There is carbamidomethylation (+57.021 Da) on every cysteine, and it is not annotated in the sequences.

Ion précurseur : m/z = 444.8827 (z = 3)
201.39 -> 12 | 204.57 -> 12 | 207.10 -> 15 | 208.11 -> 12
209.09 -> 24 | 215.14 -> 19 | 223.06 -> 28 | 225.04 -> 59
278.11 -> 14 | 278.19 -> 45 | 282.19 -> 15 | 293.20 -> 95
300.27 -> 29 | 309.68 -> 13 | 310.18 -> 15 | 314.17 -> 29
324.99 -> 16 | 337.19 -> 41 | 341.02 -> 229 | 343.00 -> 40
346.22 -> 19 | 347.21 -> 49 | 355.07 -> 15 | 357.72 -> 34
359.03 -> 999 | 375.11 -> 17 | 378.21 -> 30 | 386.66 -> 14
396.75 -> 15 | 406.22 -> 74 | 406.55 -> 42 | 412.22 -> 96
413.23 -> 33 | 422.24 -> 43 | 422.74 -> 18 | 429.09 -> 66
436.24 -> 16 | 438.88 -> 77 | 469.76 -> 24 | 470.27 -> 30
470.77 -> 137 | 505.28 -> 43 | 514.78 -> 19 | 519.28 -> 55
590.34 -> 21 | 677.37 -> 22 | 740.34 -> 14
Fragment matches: 310.18 = y2 +ER(+6), 293.20 = y4++ +IR(+6), 357.72 = y5++ +E, 422.24 = y6++ +E, 470.77 = y7++ +P, 413.23 = y6-H2O++, 505.28 = y8-H3PO4++, 208.11 = b2-H2O, 209.09 = b2-NH3, 375.11 = b3-H2O, 412.22 = parent-H3PO4+++, 438.88 = parent-H2O+++
Suggested sequence: QPS(ph)PEEIR(+6)ER(+6) 99%
Mods: phosphorylation on S3, a heavy SILAC label on R8 and a heavy SILAC label on R10
Molecular formula: C39[13C]12H86N17O22P
Theoretical neutral mass: 1331.6274 Da
Precursor mass error: -0.8 ppm
Explained intensity: 23%
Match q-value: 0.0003
Protein: Protein PRRC2C (PRRC2C, Q9Y520)
Residues: 498-507
Precursor neutral mass: 1331.626 Da
Order taken from the database: Q1-S3, I7-R8, E9-R10

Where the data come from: The sample was obtained from Homo sapiens. Recorded for this sample: strain: Jurkat (CD22BBz CAR clone) co-incubated with NALM6; material: cells; time: 15 min co-incubation; extract: phosphopeptides (TiO2 and Fe-NTA enrichment); fraction: high pH fraction 5. The digestion used trypsin. MS instrument: Q Exactive HF-X | fragmentation: HCD.